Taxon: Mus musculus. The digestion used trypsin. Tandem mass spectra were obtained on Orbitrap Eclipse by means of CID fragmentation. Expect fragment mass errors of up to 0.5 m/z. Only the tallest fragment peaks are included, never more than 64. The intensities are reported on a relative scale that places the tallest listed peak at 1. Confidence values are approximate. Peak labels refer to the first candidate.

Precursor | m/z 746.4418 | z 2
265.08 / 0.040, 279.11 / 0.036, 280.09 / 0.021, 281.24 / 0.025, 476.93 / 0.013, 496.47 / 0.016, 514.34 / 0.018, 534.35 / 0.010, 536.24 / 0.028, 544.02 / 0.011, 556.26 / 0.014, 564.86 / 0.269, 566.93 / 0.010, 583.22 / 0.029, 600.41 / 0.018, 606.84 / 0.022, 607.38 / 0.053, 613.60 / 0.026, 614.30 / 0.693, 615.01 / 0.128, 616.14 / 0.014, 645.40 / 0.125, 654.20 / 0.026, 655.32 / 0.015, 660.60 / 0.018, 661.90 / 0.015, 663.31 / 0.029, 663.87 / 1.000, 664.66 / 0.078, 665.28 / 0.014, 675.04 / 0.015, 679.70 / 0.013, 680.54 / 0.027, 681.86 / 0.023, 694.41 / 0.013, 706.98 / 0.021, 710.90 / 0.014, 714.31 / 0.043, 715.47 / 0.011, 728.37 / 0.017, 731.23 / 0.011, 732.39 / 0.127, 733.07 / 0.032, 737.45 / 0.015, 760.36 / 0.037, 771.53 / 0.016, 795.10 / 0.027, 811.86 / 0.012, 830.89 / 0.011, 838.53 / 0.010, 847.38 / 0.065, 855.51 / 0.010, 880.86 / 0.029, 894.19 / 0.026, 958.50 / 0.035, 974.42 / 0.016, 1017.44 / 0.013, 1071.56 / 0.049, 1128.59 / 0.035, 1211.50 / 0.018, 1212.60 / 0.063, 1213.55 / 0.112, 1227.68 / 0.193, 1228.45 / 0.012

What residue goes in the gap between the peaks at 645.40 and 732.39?
The interval measures 86.99 and matches serine (S), residue mass 87.03.

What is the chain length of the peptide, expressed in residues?
11 residues.

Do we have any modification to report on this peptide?
Yes. What should be reported: a TMTpro tag on the N-terminus.

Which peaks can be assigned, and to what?
* 265.08 = y2 +VF
* 663.31 = y6
* 760.36 = y7 +P
* 847.38 = y8 +S
* 645.40 = b3 +(tmtpro)-NLI
* 732.39 = b4 +S
* 958.50 = b6 +PE
* 1071.56 = b7 +L
* 1128.59 = b8 +G
* 1227.68 = b9 +V
* 714.31 = b4-H2O

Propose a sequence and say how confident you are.
(tmtpro)-NLISPELGVVF 0.99

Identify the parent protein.
Microtubule-associated protein 1A (Map1a, Q9QYR6), residues 126 to 136.

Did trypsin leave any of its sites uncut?
Missed cleavages: none.

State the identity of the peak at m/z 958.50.
Peak at m/z 958.50, assigned b6: the first 6 residues (NLISPE), charge 1+.

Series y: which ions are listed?
y2, y6, y7 and y8.